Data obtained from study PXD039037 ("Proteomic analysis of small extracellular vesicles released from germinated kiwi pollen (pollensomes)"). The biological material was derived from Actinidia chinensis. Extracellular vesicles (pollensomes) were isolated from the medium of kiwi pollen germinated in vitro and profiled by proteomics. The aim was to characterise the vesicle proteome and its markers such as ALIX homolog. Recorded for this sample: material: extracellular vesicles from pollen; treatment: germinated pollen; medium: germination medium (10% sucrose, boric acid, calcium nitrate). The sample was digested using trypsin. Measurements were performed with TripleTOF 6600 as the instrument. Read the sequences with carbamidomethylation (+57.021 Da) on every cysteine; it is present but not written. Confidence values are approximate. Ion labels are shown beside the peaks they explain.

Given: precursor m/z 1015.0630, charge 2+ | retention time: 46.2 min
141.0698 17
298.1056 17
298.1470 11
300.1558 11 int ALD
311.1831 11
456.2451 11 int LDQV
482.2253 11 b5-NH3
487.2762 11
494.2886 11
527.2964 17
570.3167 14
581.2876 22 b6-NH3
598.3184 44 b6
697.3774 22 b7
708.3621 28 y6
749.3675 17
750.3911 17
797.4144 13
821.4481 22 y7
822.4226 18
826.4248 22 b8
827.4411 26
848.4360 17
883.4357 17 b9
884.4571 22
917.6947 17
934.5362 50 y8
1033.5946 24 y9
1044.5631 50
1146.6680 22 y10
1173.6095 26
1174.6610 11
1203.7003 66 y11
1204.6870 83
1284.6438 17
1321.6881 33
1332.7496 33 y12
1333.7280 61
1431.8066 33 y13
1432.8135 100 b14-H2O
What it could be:
* AALDQVVEGLVLLEDAFVK [0.90]
PTMs: none
Mass error: -1.4 ppm
Share of listed intensity explained: 50%
Bond coverage: 8 of 18
Protein: Glutathione S-transferase (CEY00_Acc14164, A0A2R6QR07)
Position in protein: 129-147
Protein's organism: Actinidia chinensis
Neutral mass: 2028.111 Da
Stretches of unproven order: A1-V6, E14-K19